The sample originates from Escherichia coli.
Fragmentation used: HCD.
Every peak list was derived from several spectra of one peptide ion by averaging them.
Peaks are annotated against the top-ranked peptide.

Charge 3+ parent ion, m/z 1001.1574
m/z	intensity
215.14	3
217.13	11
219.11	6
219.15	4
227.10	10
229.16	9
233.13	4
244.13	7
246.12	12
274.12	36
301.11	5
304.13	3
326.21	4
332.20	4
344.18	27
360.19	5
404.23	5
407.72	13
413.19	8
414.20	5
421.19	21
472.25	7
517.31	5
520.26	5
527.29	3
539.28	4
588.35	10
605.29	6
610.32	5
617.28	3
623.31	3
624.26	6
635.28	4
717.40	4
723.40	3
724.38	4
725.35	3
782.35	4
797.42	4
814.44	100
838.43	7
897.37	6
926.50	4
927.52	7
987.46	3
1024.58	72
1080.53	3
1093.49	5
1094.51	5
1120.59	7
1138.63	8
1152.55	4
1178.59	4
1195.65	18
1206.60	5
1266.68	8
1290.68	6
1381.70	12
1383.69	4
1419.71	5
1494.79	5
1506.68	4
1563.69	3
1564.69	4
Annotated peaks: 227.10 is internal PE, 246.12 is a2+, 274.12 is b2+, 404.23 is y3+, 407.72 is y7++, 421.19 is b3+, 517.31 is y4+, 520.26 is b4+, 539.28 is internal PEALQ, 588.35 is y5+, 617.28 is b5-H2O+, 635.28 is b5+, 717.40 is y6+, 782.35 is b6+, 797.42 is y7-NH3+, 814.44 is y7+, 897.37 is b7+, 927.52 is y8+, 1024.58 is y9+, 1093.49 is b9+, 1094.51 is b9+ isotope, 1138.63 is y10+, 1195.65 is y11+, 1266.68 is y12+, 1381.70 is y13+, 1494.79 is y14+
Best candidate: SWFVDFDPVIDN[Deamidated]ALDAGNPIPEALQTR (prob. 0.99)
PTMs: deamidation on N12
Backbone bonds with an ion: 19 of 26
Order not fixed by the main ion series: S1-W2, P8-V9, I10-A13, Q25-R27